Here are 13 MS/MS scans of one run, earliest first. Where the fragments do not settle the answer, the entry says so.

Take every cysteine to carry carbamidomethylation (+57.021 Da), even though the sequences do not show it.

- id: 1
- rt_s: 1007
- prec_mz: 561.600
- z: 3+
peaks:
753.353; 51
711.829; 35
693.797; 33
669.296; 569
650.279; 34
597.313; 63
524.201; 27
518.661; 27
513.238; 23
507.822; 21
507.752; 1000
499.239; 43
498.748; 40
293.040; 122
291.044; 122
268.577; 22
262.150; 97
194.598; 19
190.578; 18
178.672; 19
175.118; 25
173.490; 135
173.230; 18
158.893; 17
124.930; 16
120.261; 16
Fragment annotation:
| m/z | ion |
|---|---|
| 175.118 | y1 |
| 262.150 | y2 |
| 507.752 | y9++ |
| 669.296 | b7 |
| 498.748 | y9-H2O++ |
| 499.239 | y9-NH3++ |
Candidate: AGPGDRDPPSRGEESR (low, 60%)

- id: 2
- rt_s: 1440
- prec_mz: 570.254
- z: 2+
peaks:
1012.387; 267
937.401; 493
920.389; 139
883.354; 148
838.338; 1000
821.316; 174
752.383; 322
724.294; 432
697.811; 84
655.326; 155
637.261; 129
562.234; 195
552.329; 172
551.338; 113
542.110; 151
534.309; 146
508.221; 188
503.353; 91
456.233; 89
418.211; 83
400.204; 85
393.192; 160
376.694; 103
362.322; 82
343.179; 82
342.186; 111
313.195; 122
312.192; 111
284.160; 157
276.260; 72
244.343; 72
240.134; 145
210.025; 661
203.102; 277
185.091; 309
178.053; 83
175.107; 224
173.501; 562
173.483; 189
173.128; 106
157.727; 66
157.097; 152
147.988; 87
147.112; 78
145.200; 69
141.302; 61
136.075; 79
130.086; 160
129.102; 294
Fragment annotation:
| m/z | ion |
|---|---|
| 393.192 | y3 |
| 508.221 | y4 |
| 637.261 | y5 |
| 724.294 | y6 |
| 838.338 | y7 |
| 937.401 | y8 |
| 203.102 | b2 |
| 821.316 | y7-NH3 |
| 920.389 | y8-NH3 |
| 185.091 | b2-H2O |
| 284.160 | b3-H2O |
| 175.107 | a2 |
Candidate: TTVNSEDSMR (high, 99%)

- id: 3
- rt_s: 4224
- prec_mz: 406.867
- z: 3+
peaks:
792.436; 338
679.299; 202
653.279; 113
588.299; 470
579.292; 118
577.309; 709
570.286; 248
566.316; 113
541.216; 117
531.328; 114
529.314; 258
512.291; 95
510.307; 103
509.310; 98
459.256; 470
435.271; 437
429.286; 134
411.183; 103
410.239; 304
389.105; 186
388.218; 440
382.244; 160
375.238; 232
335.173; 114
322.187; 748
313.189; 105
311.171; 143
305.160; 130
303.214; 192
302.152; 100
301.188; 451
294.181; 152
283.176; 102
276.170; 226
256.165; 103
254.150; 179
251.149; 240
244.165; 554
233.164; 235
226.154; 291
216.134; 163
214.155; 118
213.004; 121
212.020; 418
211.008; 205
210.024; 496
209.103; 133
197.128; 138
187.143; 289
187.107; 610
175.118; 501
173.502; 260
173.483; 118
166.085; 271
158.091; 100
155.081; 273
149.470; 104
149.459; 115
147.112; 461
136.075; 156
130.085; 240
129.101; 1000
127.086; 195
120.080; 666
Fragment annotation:
| m/z | ion |
|---|---|
| 175.118 | y1 |
| 322.187 | y2 |
| 435.271 | y3 |
| 566.316 | y4 |
| 251.149 | b2 |
| 411.183 | b3 |
| 653.279 | b6 |
| 158.091 | y1-NH3 |
| 305.160 | y2-NH3 |
| 120.080 | immonium F |
Candidate: LHCAGNMLFR (high, 99%)
Probably co-isolated: FKVPGVEASGPK, charge 3, m/z 405.90; its peaks: y1 147.112, y2 244.165, b2 276.170, y3 301.188, b3 375.238, y4 388.218, y5 459.256, b5 529.314, y6 588.299

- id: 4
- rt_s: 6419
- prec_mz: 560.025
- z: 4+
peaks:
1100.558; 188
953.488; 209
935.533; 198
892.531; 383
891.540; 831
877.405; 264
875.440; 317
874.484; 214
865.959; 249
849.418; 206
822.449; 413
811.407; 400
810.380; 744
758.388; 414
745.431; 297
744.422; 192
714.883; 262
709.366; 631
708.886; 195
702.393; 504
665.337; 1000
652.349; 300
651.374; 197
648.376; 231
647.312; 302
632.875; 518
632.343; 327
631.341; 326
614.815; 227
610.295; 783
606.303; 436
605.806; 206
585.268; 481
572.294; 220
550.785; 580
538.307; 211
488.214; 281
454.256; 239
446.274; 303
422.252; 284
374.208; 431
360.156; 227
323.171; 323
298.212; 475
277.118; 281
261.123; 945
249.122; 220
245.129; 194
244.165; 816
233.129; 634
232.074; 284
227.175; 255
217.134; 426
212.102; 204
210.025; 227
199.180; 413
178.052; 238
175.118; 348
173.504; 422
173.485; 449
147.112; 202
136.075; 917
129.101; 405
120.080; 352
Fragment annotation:
| m/z | ion |
|---|---|
| 175.118 | y1 |
| 811.407 | y6 |
| 953.488 | y8 |
| 1100.558 | y9 |
| 550.785 | y9++ |
| 614.815 | y10++ |
| 665.337 | y11++ |
| 714.883 | y12++ |
| 758.388 | y13++ |
| 232.074 | b2 |
| 605.806 | y10-H2O++ |
| 606.303 | y10-NH3++ |
| 120.080 | immonium F |
Candidate: ACFELTSVTQFAAHQENKR (high, 99%)
Probably co-isolated: ALILVGGYGTR, charge 2, m/z 560.33; its peaks: b3 298.212, y6 610.295, y7 709.366, y8 822.449, y9 935.533

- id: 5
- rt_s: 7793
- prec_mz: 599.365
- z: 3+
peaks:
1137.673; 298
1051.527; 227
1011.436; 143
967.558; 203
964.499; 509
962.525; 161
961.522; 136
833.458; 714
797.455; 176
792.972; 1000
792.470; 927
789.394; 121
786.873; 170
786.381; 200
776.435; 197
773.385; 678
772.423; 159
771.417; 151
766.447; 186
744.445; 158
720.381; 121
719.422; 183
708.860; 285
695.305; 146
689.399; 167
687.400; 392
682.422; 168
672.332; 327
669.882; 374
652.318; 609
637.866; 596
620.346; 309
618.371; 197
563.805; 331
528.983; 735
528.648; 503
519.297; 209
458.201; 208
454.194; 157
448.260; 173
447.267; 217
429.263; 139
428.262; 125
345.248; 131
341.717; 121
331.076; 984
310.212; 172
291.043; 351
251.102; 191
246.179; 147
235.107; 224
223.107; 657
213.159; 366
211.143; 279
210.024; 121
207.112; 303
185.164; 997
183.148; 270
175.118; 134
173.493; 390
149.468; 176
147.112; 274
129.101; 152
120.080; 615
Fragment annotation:
| m/z | ion |
|---|---|
| 147.112 | y1 |
| 246.179 | y2 |
| 345.248 | y3 |
| 682.422 | y6 |
| 341.717 | y6++ |
| 797.455 | y7 |
| 967.558 | y9 |
| 1137.673 | y11 |
| 637.866 | y12++ |
| 687.400 | y13++ |
| 792.470 | y15++ |
| 528.648 | y15+++ |
| 213.159 | b2 |
| 310.212 | b3 |
| 669.882 | b13++ |
| 129.101 | y1-H2O |
| 447.267 | y8-NH3++ |
| 185.164 | a2 |
| 528.983 | y15+++ isotope |
| 792.972 | y15++ isotope |
Candidate: VLPIVHGLGIDSHLVVK (high, 99%)

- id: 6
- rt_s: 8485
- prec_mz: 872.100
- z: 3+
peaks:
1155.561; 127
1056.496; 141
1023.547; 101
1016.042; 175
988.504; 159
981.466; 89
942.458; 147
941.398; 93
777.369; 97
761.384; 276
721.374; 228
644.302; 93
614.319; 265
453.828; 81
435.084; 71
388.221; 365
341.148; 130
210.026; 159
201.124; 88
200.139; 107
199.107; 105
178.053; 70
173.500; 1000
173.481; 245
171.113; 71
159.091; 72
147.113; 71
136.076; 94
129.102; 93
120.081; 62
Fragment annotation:
| m/z | ion |
|---|---|
| 147.113 | y1 |
| 388.221 | y4 |
| 614.319 | y6 |
| 761.384 | y7 |
| 988.504 | y9 |
| 721.374 | y13++ |
| 171.113 | b2 |
| 644.302 | b7 |
| 129.102 | y1-H2O |
| 1056.496 | b13-H2O |
| 1155.561 | b14-H2O |
| 200.139 | a3 |
| 199.107 | int. PT |
| 341.148 | int. PEN |
| 120.081 | immonium F |
Candidate: AVGSMPTAGSAGSVPENLNLFPEPGSK (fairly high, 90%)

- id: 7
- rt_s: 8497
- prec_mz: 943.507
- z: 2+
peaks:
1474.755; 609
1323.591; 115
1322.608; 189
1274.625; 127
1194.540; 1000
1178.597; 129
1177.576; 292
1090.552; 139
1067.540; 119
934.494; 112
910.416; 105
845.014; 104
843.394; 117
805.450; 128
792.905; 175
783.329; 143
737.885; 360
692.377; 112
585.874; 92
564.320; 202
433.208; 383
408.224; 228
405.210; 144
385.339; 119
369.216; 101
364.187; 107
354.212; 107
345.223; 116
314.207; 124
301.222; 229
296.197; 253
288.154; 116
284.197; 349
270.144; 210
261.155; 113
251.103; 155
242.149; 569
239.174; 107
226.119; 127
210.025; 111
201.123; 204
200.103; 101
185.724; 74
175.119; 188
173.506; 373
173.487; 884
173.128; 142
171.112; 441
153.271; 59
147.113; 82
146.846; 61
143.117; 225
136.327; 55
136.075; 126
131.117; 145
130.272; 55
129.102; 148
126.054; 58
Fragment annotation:
| m/z | ion |
|---|---|
| 147.113 | y1 |
| 261.155 | y2 |
| 408.224 | y3 |
| 564.320 | y5 |
| 692.377 | y6 |
| 805.450 | y7 |
| 934.494 | y8 |
| 1177.576 | y10 |
| 1474.755 | y13 |
| 737.885 | y13++ |
| 171.112 | b2 |
| 284.197 | b3 |
| 129.102 | y1-H2O |
| 792.905 | y14-H2O++ |
| 143.117 | a2 |
Candidate: AVLQPSINEEIQGVFNK (high, 99%)

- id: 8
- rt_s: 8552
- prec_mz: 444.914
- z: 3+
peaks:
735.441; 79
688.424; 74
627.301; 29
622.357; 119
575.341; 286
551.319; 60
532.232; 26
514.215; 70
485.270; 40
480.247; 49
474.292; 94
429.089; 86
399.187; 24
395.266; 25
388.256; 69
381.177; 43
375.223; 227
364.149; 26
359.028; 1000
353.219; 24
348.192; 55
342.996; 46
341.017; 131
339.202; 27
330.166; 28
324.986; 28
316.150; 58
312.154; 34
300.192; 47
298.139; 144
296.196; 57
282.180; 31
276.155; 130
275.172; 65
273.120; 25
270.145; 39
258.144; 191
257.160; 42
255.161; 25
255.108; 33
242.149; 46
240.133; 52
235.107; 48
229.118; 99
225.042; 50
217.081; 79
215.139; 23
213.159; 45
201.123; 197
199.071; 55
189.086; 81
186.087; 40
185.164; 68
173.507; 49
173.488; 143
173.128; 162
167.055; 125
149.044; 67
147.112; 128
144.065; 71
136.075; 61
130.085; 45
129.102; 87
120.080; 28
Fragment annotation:
| m/z | ion |
|---|---|
| 147.112 | y1 |
| 276.155 | y2 |
| 375.223 | y3 |
| 474.292 | y4 |
| 575.341 | y5 |
| 688.424 | y6 |
| 217.081 | b2 |
| 316.150 | b3 |
| 129.102 | y1-H2O |
| 130.085 | y1-NH3 |
| 258.144 | y2-H2O |
| 199.071 | b2-H2O |
| 298.139 | b3-H2O |
| 514.215 | b5-H2O |
| 627.301 | b6-H2O |
| 189.086 | a2 |
| 282.180 | int. TVV-H2O |
| 300.192 | int. TVV |
| 312.154 | int. TVE-H2O |
| 330.166 | int. TVE |
Candidate: DTVESLITVVEK (high, 99%)
Probably co-isolated: LVGQSIIAYLQK, charge 3, m/z 444.93; its peaks: b2 213.159, y2 275.172, y3 388.256, b5 485.270, y4 551.319, y5 622.357, y6 735.441

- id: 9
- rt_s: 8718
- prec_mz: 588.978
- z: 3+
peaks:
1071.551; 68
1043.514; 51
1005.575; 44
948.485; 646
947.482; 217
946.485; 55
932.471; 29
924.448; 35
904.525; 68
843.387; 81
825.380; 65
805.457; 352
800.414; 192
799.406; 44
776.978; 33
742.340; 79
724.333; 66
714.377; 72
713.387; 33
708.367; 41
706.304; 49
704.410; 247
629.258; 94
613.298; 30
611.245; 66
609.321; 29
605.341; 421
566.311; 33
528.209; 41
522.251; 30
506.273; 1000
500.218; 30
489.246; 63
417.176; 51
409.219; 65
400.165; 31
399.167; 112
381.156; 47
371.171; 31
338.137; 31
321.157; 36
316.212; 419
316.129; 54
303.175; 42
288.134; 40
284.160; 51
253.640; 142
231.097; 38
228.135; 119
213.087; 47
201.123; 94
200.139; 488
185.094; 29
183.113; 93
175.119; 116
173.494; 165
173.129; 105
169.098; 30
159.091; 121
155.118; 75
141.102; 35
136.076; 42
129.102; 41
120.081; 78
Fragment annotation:
| m/z | ion |
|---|---|
| 175.119 | y1 |
| 409.219 | y3 |
| 506.273 | y4 |
| 253.640 | y4++ |
| 605.341 | y5 |
| 303.175 | y5++ |
| 704.410 | y6 |
| 805.457 | y7 |
| 904.525 | y8 |
| 1005.575 | y9 |
| 231.097 | b2 |
| 417.176 | b3 |
| 321.157 | y2-NH3 |
| 489.246 | y4-NH3 |
| 213.087 | b2-H2O |
| 399.167 | b3-H2O |
| 528.209 | b4-H2O |
| 629.258 | b5-H2O |
| 742.340 | b6-H2O |
| 843.387 | b7-H2O |
| 1043.514 | b9-H2O |
| 141.102 | int. PA-CO |
| 169.098 | int. PA |
| 173.129 | int. TV-CO |
| 183.113 | int. TV-H2O |
| 201.123 | int. TV |
| 288.134 | int. TW |
| 316.129 | int. WE |
| 136.076 | immonium Y |
| 159.091 | immonium W |
Candidate: ETWETITVTVVPAYR (high, 99%)

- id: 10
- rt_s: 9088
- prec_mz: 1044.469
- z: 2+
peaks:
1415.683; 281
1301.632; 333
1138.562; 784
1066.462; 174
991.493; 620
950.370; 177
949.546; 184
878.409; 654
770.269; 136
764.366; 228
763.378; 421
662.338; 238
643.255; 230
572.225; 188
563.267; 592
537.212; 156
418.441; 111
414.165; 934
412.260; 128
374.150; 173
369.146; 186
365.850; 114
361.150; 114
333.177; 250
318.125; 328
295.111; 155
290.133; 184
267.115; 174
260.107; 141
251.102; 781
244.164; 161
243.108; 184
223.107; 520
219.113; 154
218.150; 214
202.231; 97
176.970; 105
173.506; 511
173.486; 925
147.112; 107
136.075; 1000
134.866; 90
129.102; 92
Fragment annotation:
| m/z | ion |
|---|---|
| 147.112 | y1 |
| 218.150 | y2 |
| 333.177 | y3 |
| 563.267 | y5 |
| 662.338 | y6 |
| 763.378 | y7 |
| 878.409 | y8 |
| 991.493 | y9 |
| 1138.562 | y10 |
| 1301.632 | y11 |
| 1415.683 | y12 |
| 251.102 | b2 |
| 414.165 | b3 |
| 950.370 | b7 |
| 129.102 | y1-H2O |
| 223.107 | a2 |
| 243.108 | int. QN |
| 260.107 | int. MQ |
| 267.115 | int. YM-CO |
| 295.111 | int. YM |
| 374.150 | int. MQN |
| 537.212 | int. YMQN |
| 136.075 | immonium Y |
Candidate: SYYMQNYFLDTVTEDAK (high, 99%)

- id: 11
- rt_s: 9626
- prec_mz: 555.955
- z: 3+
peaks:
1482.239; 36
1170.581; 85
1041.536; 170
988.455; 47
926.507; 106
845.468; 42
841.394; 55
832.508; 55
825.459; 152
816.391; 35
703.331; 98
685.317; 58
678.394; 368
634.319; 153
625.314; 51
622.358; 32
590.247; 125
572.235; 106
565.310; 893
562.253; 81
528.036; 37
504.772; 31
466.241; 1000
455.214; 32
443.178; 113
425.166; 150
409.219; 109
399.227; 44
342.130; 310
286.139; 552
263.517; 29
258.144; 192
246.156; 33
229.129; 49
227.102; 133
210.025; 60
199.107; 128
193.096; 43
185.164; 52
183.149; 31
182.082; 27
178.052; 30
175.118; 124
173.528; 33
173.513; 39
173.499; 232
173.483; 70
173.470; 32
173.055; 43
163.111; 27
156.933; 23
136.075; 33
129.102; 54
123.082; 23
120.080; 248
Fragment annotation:
| m/z | ion |
|---|---|
| 175.118 | y1 |
| 246.156 | y2 |
| 409.219 | y3 |
| 466.241 | y4 |
| 565.310 | y5 |
| 678.394 | y6 |
| 825.459 | y7 |
| 926.507 | y8 |
| 1041.536 | y9 |
| 1170.581 | y10 |
| 634.319 | y11++ |
| 173.055 | b2 |
| 286.139 | b3 |
| 399.227 | b4 |
| 625.314 | b6 |
| 841.394 | b8 |
| 988.455 | b9 |
| 229.129 | y2-NH3 |
| 258.144 | a3 |
| 199.107 | int. PE-CO |
| 227.102 | int. PE |
| 342.130 | int. PED |
| 443.178 | int. PEDT |
| 455.214 | int. LPED |
| 590.247 | int. PEDTF |
| 703.331 | int. PEDTFI |
| 120.080 | immonium F |
| 136.075 | immonium Y |
Candidate: DGLLPEDTFIVGYAR (high, 99%)

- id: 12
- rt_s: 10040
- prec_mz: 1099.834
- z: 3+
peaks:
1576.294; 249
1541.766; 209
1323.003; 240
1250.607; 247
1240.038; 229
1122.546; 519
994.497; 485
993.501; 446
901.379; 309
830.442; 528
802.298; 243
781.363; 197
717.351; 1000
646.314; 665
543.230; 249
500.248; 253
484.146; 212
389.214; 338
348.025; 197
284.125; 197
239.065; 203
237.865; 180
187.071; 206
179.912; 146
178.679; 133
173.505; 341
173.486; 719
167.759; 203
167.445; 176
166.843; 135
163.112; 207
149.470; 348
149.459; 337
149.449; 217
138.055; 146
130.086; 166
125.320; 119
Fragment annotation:
| m/z | ion |
|---|---|
| 389.214 | y3 |
| 646.314 | y5 |
| 717.351 | y6 |
| 830.442 | y7 |
| 993.501 | y8 |
| 1122.546 | y9 |
| 1250.607 | y10 |
| 187.071 | b2 |
| 802.298 | b8 |
| 901.379 | b9 |
| 130.086 | y1-NH3 |
| 500.248 | y4-NH3 |
| 284.125 | int. PGE |
| 994.497 | y8 isotope |
Candidate: GEMSNPGEVCSALNLCQSLQEYLAEQNQK (fairly high, 90%)

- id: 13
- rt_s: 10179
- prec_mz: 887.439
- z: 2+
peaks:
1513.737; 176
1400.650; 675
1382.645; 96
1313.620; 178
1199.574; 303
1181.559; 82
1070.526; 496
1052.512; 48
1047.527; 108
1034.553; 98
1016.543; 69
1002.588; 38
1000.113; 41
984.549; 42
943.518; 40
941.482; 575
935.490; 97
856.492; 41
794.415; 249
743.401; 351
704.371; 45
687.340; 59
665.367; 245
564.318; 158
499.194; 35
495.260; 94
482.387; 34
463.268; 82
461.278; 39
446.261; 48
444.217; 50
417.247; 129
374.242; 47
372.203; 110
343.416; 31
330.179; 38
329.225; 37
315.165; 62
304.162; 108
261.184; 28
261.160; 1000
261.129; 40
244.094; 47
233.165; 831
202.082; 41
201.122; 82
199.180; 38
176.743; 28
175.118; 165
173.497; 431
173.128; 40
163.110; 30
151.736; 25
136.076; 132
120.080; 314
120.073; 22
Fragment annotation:
| m/z | ion |
|---|---|
| 175.118 | y1 |
| 304.162 | y2 |
| 417.247 | y3 |
| 564.318 | y4 |
| 665.367 | y5 |
| 794.415 | y6 |
| 941.482 | y7 |
| 1070.526 | y8 |
| 1199.574 | y9 |
| 1313.620 | y10 |
| 1400.650 | y11 |
| 1513.737 | y12 |
| 261.160 | b2 |
| 374.242 | b3 |
| 461.278 | b4 |
| 704.371 | b6 |
| 1052.512 | y8-H2O |
| 1181.559 | y9-H2O |
| 1382.645 | y11-H2O |
| 687.340 | b6-NH3 |
| 233.165 | a2 |
| 244.094 | int. NE |
| 120.080 | immonium F |
Candidate: FLISNEEFETFLER (high, 99%)

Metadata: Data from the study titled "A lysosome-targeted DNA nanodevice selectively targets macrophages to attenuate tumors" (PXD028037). Organism of origin: Mus musculus. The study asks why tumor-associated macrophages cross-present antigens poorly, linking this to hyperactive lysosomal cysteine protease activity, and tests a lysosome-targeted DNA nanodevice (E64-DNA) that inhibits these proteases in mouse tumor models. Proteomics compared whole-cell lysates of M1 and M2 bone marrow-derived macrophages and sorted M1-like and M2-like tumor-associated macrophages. Digest: trypsin. Setup: Orbitrap Fusion Lumos, HCD.